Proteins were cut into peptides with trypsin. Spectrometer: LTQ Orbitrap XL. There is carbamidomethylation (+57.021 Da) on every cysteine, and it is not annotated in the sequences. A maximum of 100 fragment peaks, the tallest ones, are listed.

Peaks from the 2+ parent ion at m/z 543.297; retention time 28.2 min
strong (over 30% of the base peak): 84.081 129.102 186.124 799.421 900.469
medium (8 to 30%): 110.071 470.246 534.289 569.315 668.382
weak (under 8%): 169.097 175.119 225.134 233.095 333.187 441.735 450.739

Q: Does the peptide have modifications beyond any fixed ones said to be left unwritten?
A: No reportable modification.

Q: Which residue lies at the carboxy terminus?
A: R, arginine.

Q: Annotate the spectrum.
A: y1 175.119; y3 333.187; y4 470.246; y5 569.315; y6 668.382; y7 799.421; y8 900.469; y8²⁺ 450.739; b2 186.124; y8-H2O²⁺ 441.735; b2-NH3 169.097; p-H2O²⁺ 534.289; int TM 233.095; imm. K-NH3 84.081; imm. H 110.071

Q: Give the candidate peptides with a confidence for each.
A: GKTMVVHGTR
Probability correct: 99%

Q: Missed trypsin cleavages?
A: Number missed: 1, directly after K2.

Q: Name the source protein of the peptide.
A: DNA-binding transcriptional dual regulator (crp, Q88QR4), residues 205 to 214.

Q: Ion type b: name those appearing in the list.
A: b2.

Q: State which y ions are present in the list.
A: y1, y3, y4, y5, y6, y7 and y8.